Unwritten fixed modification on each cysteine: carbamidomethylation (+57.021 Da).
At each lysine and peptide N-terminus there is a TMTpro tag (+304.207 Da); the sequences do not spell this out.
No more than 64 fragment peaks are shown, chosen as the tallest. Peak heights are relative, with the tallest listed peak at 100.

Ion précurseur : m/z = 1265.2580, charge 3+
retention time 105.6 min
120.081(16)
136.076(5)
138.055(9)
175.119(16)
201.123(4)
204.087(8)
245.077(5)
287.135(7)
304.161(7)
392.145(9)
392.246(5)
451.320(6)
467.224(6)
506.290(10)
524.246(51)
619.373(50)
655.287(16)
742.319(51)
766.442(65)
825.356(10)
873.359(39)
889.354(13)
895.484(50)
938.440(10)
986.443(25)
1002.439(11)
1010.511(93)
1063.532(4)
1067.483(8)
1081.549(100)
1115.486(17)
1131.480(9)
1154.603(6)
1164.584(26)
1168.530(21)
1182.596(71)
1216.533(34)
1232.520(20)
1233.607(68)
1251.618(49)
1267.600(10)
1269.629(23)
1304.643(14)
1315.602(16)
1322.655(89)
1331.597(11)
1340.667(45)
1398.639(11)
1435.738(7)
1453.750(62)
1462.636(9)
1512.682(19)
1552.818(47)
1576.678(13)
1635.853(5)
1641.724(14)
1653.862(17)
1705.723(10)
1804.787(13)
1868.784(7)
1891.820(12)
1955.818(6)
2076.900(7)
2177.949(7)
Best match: SNLFEDATSALVTGQSYENM(+15.99)VTEIMSMGYER (confidence 98%)
Modifications: oxidation on M20
Chemical formula: C155[13C]7H254N38[15N]2O58S3
Theoretical neutral mass: 3792.7493 Da
Precursor mass error: +0.7 ppm
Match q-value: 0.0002
Source protein: UV excision repair protein RAD23 homolog B (Rad23b, Q4KMA2)
Position in protein: 174-204
Protein's organism: Rattus norvegicus
Annotated peaks: 1081.55 is b7, 1010.51 is b6, 1322.66 is b10-H2O, 1182.60 is b8, 766.44 is b4, 1453.75 is b11, 742.32 is y6, 524.25 is y4, 619.37 is b3, 895.48 is b5, 1251.62 is b9-H2O, 1552.82 is b12, 1340.67 is b10, 873.36 is y7, 1216.53 is y10, 1164.58 is b8-H2O, 986.44 is y8, 1269.63 is b9, 1512.68 is y13-CH4SO, 1653.86 is b13, 1115.49 is y9, 655.29 is y5, 175.12 is y1, 1315.60 is y11, 120.08 is immonium F, 1641.72 is y14-CH4SO, 1576.68 is y13, 1804.79 is y15-CH4SO, 1891.82 is y16-CH4SO, 1398.64 is y12-CH4SO, 506.29 is b2, 1705.72 is y14, 392.15 is int(FED), 1462.64 is y12, 304.16 is y2, 1868.78 is y15, 2177.95 is y19-CH4SO, 2076.90 is y18-CH4SO, 1435.74 is b11-H2O, 287.14 is y2-NH3, 1154.60 is a8, 1955.82 is y16, 467.22 is y3, 245.08 is int(ED), 1635.85 is b13-H2O, 392.25 is b1, 136.08 is immonium Y, 1063.53 is b7-H2O, 201.12 is int(VT)

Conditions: Derived from Rattus norvegicus. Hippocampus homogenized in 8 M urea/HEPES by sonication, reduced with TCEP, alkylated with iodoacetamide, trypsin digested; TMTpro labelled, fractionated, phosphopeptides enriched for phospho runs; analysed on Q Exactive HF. Sample conditions: material: hippocampus; time: aged (70 weeks old at start); tmt mix: ethanol gavage and water gavage rats; fraction: 1. The protease here was trypsin. Run on Q Exactive HF.